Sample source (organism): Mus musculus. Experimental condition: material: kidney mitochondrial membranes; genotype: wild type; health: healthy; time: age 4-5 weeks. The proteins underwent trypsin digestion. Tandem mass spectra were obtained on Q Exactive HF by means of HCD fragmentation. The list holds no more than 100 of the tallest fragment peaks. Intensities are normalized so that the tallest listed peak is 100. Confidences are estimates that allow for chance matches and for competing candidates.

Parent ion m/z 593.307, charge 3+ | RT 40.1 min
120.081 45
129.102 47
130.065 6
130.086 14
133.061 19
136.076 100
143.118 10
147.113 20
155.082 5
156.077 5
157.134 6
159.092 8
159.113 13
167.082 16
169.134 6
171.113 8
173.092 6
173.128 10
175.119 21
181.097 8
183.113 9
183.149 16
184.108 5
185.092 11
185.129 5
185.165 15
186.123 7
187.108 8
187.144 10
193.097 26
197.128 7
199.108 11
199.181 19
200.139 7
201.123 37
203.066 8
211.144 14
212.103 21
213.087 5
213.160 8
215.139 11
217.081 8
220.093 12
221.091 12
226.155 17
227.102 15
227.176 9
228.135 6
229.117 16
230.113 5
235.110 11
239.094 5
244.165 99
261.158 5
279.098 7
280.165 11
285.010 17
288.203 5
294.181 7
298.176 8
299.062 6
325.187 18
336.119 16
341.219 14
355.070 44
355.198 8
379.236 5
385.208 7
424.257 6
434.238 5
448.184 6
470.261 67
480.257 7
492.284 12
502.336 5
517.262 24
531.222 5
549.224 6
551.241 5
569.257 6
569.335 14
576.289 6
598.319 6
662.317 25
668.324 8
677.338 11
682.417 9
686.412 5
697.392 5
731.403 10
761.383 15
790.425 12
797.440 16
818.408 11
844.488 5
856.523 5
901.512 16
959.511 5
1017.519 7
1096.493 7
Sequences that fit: {"KGM[+15.9949]N[+0.9840]TLVGYDLVPEPK": 0.98}
Modified residues: oxidation on M3 and deamidation on N4
Elemental formula: C79H128N18O26S
Intensity explained: 40%
Order taken from the database: K1-G2
Ions assigned: y(1) at 147.113, y(2) at 244.165, y(3)++ at 187.108, y(4) at 470.261, y(5) at 569.335, y(6) at 682.417, y(7) at 797.440, y(9) at 1017.519, b(2) at 186.123, b(3)++ at 167.082, b(4) at 448.184, b(5) at 549.224, b(6) at 662.317, b(7) at 761.383, b(8) at 818.408, b(10) at 1096.493, y(1)-H2O at 129.102, y(1)-NH3 at 130.086, y(2)-H2O at 226.155, y(3)-H2O at 355.198, b(5)-H2O at 531.222, b(6)-CH4SO at 598.319, b(7)-CH4SO at 697.392, internal GYD at 336.119, imm(Y) at 136.076